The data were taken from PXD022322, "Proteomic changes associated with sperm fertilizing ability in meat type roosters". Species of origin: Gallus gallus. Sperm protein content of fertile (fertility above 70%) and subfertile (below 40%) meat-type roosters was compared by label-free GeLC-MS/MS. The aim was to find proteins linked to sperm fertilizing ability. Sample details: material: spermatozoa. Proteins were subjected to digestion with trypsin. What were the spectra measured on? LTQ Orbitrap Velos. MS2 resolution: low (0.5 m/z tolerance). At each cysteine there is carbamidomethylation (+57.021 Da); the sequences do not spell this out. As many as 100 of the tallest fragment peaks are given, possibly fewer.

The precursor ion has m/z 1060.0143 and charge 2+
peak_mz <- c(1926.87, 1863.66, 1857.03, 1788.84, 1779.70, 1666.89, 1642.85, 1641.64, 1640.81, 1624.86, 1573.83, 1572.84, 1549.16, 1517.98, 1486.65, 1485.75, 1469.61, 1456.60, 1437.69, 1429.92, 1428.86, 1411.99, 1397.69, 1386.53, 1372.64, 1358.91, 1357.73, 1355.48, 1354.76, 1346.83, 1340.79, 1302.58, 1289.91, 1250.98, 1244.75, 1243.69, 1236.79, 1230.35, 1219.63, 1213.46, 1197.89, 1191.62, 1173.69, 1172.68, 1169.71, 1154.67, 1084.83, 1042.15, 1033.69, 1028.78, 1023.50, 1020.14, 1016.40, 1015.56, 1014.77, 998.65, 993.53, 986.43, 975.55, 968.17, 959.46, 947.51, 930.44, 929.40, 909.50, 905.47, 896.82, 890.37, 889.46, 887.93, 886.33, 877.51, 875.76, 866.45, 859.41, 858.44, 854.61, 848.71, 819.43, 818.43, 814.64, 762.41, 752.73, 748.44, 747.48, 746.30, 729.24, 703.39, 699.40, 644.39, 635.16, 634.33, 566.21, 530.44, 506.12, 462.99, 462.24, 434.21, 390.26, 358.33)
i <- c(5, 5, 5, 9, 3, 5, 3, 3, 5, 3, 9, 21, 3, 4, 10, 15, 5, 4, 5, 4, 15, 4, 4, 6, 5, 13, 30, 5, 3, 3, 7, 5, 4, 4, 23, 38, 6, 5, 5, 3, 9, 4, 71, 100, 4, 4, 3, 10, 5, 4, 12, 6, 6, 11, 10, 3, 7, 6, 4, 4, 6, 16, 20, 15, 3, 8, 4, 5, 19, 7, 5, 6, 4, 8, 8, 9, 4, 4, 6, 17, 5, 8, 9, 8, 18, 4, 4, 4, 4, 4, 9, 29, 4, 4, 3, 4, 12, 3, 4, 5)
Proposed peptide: AIM(+15.99)QSGSANAPWAAITASEAR
Est. probability: 99%
Modifications: oxidation on M3
Elemental formula: C89H143N27O31S
Precursor error: -1.1 ppm
Explained intensity: 64%
Bond coverage: 11 of 20
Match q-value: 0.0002
From protein: Carboxylic ester hydrolase (BCHE, A0A8V0X1T8)
Position in protein: 316-336
Taxon: Gallus gallus
Neutral mass: 2118.014 Da
Order not fixed by the main ion series: A1-I2, M3-S5, G6-S7, P11-W12, T16-A17, S18-R21
Identified fragments: y4 at 462.24 | y6 at 634.33 | y6+i at 635.16 | y7 at 747.48 | y7+i at 748.44 | b8 at 762.41 | y8 at 818.43 | y8+i at 819.43 | b9-H2O at 858.44 | y9 at 889.46 | y9+i at 890.37 | b10-H2O at 929.40 | b10-NH3 at 930.44 | b10 at 947.51 | y19(2+) at 968.17 | y20-H2O(2+) at 1015.56 | y11-H2O at 1154.67 | y11 at 1172.68 | y11+i at 1173.69 | y12 at 1243.69 | y12+i at 1244.75 | y13-NH3 at 1340.79 | b14-H2O at 1354.76 | y13 at 1357.73 | y13+i at 1358.91 | b14 at 1372.64 | y14 at 1428.86 | y14+i at 1429.92 | b15 at 1485.75 | b15+i at 1486.65 | y16 at 1572.84 | y16+i at 1573.83 | b17-NH3 at 1640.81 | b17-NH3+i at 1641.64 | b20-H2O at 1926.87